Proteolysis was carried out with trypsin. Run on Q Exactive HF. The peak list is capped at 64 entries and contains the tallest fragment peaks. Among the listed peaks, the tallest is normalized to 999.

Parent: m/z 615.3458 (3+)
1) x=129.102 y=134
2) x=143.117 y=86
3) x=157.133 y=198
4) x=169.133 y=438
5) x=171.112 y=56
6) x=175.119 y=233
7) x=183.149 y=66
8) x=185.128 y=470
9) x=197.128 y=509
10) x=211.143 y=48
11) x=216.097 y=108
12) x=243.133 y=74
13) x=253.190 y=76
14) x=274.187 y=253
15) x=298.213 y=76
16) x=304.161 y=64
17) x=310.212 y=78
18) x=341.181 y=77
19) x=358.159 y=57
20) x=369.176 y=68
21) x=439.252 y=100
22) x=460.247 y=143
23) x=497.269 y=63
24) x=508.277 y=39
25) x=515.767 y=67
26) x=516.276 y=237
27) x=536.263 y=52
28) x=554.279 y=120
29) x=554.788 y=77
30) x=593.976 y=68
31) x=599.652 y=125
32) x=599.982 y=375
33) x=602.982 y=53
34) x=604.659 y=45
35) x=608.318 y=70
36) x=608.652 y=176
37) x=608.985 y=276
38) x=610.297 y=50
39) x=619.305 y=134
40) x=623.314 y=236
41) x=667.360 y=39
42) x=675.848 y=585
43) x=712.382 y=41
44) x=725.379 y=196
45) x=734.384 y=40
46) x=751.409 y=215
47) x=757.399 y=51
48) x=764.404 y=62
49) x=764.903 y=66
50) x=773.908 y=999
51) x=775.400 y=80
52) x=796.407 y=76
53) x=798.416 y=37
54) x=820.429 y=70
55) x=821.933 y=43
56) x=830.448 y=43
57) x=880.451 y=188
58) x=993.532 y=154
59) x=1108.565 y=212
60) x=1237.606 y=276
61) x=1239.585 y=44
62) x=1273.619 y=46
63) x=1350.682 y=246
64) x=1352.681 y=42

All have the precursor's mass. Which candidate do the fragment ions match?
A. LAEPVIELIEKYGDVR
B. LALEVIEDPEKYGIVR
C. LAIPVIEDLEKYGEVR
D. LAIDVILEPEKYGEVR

C; LAIPVIEDLEKYGEVR. Ion types: b and y; matched: 4 for A, 6 for B, 19 for C and 10 for D.

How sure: very high
Assignments:
157.13 a2
169.13 internal-PV-CO
175.12 y1
183.15 internal-IP-CO
185.13 b2
197.13 internal-PV
211.14 internal-IP
243.13 internal-IE
274.19 y2
298.21 b3
310.21 internal-IPV
358.16 internal-IED
439.25 internal-PVIE
460.25 y4
497.27 y8^2
516.28 y13^3
554.28 internal-PVIED
554.79 y9^2
610.30 y10-H2O^2
619.31 y10^2
623.31 y5
675.85 y11^2
725.38 y12^2
734.38 y6-NH3
751.41 y6
764.90 y13-H2O^2
773.91 y13^2
821.93 y14-NH3^2
830.45 y14^2
880.45 y7
993.53 y8
1108.57 y9
1237.61 y10
1350.68 y11